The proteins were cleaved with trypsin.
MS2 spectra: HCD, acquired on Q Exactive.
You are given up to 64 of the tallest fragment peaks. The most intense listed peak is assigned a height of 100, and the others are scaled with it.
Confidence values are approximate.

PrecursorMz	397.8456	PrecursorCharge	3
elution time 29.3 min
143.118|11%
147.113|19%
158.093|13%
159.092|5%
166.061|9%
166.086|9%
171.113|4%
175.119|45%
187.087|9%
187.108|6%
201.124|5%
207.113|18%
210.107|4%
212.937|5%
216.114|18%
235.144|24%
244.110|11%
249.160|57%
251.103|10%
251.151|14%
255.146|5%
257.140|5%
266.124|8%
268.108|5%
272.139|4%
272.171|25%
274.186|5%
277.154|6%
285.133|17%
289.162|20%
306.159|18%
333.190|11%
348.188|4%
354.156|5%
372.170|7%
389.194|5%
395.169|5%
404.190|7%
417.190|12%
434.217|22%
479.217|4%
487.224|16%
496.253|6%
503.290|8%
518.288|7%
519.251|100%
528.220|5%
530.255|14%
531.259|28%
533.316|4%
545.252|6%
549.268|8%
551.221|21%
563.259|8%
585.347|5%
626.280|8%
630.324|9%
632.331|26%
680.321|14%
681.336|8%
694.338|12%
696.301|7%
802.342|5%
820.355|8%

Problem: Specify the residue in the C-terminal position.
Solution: Arginine, symbol R.

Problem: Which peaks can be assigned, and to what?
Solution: {"y(1) +R": 175.119, "y(2) +M": 306.159, "y(3) +Q": 434.217, "y(4) +E": 563.259, "y(6) +QE": 820.355, "y(7)++ +H": 479.217, "b(3) +SFH": 372.170, "y(1)-NH3": 158.093, "y(3)-NH3": 417.190, "y(4)-H2O": 545.252, "y(6)-H2O": 802.342, "b(3)-H2O": 354.156, "a(2)": 207.113, "internal-HQE": 395.169}

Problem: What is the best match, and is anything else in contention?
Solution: SFHQEEQMR
Probability correct: 0.99

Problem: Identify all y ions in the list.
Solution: y1, y2, y3, y4, y6 and y7.

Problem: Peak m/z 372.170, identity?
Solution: The ion b(3) gives the peak at m/z 372.170; it corresponds to the first 3 residues (SFH), charge 1+.